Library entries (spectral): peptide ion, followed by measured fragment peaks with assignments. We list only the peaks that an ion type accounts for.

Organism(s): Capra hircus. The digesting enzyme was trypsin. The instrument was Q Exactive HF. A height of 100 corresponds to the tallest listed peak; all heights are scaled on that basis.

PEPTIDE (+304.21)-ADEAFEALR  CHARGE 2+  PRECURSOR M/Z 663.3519
102.06: 14 imm E
112.09: 9 imm R-NH3
157.13: 9 int. AL-CO
158.09: 19 y1-NH3
175.12: 100 y1
185.13: 8 int. AL
201.09: 13 int. EA
271.18: 13 y2-NH3
277.12: 12 int. FE
288.20: 8 y2
316.11: 13 int. DEA
342.21: 13 y3-NH3
348.16: 20 int. EAF
359.24: 27 y3
376.25: 26 b1
488.29: 6 y4
491.27: 34 b2
620.32: 24 b3
635.36: 16 y5
691.36: 31 b4
706.39: 31 y6
817.41: 9 y7-H2O
835.43: 68 y7
838.43: 20 b5
950.46: 30 y8
967.46: 20 b6
1038.51: 9 b7
Confidence: very high

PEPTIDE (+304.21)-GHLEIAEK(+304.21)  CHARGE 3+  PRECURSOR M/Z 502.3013
102.06: 11 imm E
110.07: 100 imm H
215.14: 11 int. LE-CO
243.13: 12 int. LE
250.15: 60 b2++
305.21: 12 intact tag
306.69: 35 b3++
362.23: 64 b1
371.21: 34 b4++
451.31: 24 y1
471.29: 24 a2
499.29: 65 b2
580.36: 7 y2
612.37: 6 b3
651.40: 16 y3
741.41: 11 b4
Confidence: very high

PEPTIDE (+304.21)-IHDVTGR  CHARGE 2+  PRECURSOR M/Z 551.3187
110.07: 64 imm H
112.09: 13 imm R-NH3
158.09: 21 y1-NH3
175.12: 45 y1
215.12: 11 y2-NH3
232.14: 13 y2
253.09: 35 int. HD
316.16: 16 y3-NH3
333.19: 16 y3
352.16: 15 int. HDV
390.30: 13 a1
418.29: 54 b1
432.26: 100 y4
530.26: 10 y5-NH3
547.28: 43 y5
667.32: 14 y6-NH3
670.38: 25 b3
684.34: 89 y6
Confidence: very high